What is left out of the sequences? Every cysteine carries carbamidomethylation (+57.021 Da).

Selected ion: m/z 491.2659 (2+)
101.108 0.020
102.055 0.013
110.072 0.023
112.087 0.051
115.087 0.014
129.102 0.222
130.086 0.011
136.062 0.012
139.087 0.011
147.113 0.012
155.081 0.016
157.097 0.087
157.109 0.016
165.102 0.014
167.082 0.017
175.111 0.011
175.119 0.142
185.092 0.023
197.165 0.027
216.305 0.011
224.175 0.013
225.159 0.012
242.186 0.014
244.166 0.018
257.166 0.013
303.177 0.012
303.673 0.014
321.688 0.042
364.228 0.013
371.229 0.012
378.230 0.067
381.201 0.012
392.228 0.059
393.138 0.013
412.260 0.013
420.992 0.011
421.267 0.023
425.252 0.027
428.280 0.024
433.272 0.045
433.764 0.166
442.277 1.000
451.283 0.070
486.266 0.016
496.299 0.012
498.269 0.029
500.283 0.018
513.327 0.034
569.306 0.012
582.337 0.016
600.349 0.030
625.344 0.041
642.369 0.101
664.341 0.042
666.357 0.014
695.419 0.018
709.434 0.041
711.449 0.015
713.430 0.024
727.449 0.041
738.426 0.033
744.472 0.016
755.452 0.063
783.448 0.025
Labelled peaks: 175.119 y1, 242.186 b2, 371.229 b3, 157.109 y1-H2O, 513.327 y4-H3PO4, 257.166 y4-H3PO4²⁺, 642.369 y5-H3PO4, 321.688 y5-H3PO4²⁺, 755.452 y6-H3PO4, 378.230 y6-H3PO4²⁺, 224.175 b2-H2O, 225.159 b2-NH3, 709.434 b6-H3PO4, 101.108 a1, 442.277 precursor-H3PO4²⁺, 102.055 E immonium, 112.087 R-NH3 immonium
Sequence: KLELS[+79.9663]RR (70%); alternatively KLERIS[+79.9663]R (20%); alternatively anything else (10%)

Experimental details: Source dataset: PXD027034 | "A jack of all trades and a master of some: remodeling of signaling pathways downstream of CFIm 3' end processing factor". Species of origin: Homo sapiens. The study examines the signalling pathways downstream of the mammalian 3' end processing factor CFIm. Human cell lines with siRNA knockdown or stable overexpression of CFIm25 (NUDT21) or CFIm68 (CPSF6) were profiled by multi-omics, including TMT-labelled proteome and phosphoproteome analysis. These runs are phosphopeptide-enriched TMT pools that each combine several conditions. Experimental condition: material: cultured cells (cell line). Instrument used: Q Exactive HF.